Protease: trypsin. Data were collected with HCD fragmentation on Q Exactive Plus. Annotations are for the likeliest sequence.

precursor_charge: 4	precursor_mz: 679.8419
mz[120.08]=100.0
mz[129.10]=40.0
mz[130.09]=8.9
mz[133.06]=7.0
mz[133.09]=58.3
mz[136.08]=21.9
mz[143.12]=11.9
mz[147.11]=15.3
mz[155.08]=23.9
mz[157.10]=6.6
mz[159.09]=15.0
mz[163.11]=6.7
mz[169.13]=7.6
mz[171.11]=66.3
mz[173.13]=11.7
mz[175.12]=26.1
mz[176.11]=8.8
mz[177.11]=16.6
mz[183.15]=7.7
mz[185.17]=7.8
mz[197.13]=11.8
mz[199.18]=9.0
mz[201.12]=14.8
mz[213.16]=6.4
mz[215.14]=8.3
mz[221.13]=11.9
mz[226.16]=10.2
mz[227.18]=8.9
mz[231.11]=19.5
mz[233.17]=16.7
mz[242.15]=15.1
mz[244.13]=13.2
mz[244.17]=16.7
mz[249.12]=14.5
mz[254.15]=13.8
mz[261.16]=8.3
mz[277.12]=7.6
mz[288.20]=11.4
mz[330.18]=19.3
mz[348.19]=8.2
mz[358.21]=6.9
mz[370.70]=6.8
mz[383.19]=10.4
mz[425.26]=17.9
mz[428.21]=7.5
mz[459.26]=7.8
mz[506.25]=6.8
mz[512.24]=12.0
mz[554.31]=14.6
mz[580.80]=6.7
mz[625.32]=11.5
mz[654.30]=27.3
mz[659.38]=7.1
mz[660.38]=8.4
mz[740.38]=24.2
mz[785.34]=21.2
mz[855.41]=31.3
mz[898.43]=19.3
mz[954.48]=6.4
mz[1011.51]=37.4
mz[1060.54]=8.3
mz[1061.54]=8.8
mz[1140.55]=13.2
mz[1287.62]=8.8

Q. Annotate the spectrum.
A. {"120.08": "imm. F", "171.11": "b2", "129.10": "int(GV-CO)", "1011.51": "y8", "855.41": "y6", "175.12": "y1", "740.38": "y5", "155.08": "int(PG)", "425.26": "y3", "242.15": "b3", "159.09": "imm. W", "554.31": "y4", "249.12": "int(FE-CO)", "254.15": "int(PGV)", "1140.55": "y9", "512.24": "int(PGVEE)", "143.12": "a2", "625.32": "int(PGVEEI)", "288.20": "y2", "383.19": "int(PGVE)", "1287.62": "y10", "277.12": "int(FE)", "428.21": "y6^2+", "370.70": "y5^2+", "506.25": "y8^2+", "157.10": "int(GV)", "954.48": "y7"}

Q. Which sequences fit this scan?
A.
- IGAPGVEEIKSNSFFEGVDWEHIR [99%]

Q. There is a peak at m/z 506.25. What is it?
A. The peak at m/z 506.25 belongs to y8^2+, i.e. the last 8 residues (GVDWEHIR), charge 2+.

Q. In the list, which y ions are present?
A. y1, y2, y3, y4, y5, y6, y7, y8, y9 and y10.